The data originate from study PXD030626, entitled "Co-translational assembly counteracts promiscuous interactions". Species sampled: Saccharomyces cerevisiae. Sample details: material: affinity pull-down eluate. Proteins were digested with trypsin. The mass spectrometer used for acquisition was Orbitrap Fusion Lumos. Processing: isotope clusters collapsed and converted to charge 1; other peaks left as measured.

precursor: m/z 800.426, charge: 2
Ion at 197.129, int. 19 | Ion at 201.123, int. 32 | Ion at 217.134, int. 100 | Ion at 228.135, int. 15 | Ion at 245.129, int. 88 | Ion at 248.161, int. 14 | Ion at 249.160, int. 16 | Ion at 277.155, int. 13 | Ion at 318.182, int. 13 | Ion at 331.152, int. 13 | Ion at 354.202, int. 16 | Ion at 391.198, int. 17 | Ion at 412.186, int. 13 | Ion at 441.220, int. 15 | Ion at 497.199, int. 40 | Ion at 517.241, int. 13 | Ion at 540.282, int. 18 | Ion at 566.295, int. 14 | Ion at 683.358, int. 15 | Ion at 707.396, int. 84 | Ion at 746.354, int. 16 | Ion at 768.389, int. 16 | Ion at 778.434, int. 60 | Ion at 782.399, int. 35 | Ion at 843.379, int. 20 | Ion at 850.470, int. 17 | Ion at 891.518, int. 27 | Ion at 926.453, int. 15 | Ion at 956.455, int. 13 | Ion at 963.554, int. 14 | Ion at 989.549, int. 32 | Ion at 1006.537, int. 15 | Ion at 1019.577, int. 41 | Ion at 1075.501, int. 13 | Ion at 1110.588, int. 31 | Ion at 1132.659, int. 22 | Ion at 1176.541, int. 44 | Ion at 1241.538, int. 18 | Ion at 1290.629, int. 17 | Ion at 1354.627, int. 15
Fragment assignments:
* 248.161 = y(2)
* 249.160 = a(2)
* 277.155 = b(2)
* 391.198 = b(3)
* 850.470 = y(7)
* 963.554 = y(8)
* 1110.588 = y(9)
Match: YLNVM[Oxidation]LFNDLITK, highly likely
Theoretical neutral mass: 1598.8378 Da
Intensity explained: 12%
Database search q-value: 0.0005
Protein: Myosin-4 (MYO4, P32492)
Protein's organism: Saccharomyces cerevisiae
Measured neutral mass: 1598.837 Da